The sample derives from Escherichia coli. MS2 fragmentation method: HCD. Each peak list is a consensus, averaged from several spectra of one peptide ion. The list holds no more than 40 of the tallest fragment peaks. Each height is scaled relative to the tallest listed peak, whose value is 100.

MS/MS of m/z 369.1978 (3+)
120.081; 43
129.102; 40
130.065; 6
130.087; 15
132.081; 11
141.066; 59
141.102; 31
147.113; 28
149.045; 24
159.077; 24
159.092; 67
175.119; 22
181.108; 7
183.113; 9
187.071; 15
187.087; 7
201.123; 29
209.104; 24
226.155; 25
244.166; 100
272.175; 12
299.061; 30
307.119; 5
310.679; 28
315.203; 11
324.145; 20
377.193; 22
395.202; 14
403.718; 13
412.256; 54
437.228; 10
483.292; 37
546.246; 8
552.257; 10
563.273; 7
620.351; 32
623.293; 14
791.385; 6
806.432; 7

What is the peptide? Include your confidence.
- ADLWHAPAPK (prob. 0.99)

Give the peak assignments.
| m/z | ion |
|---|---|
| 129.102 | y1-H2O |
| 130.087 | y1-NH3 |
| 147.113 | y1 |
| 159.077 | a2 |
| 159.092 | W immonium |
| 181.108 | internal HA-CO |
| 187.071 | b2 |
| 209.104 | internal HA |
| 226.155 | y2-H2O |
| 244.166 | y2 |
| 310.679 | y6^2+ |
| 315.203 | y3 |
| 324.145 | internal WH |
| 377.193 | internal HAPA |
| 395.202 | y7-NH3^2+ |
| 403.718 | y7^2+ |
| 412.256 | y4 |
| 437.228 | internal LWH |
| 483.292 | y5 |
| 552.257 | internal DLWH |
| 620.351 | y6 |
| 623.293 | b5 |
| 791.385 | b7 |
| 806.432 | y7 |

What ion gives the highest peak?
m/z 244.166 corresponds to y2, i.e. the last 2 residues (PK), charge 1+.

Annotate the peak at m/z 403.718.
For m/z 403.718, the assignment is y7^2+: the last 7 residues (WHAPAPK), charge 2+.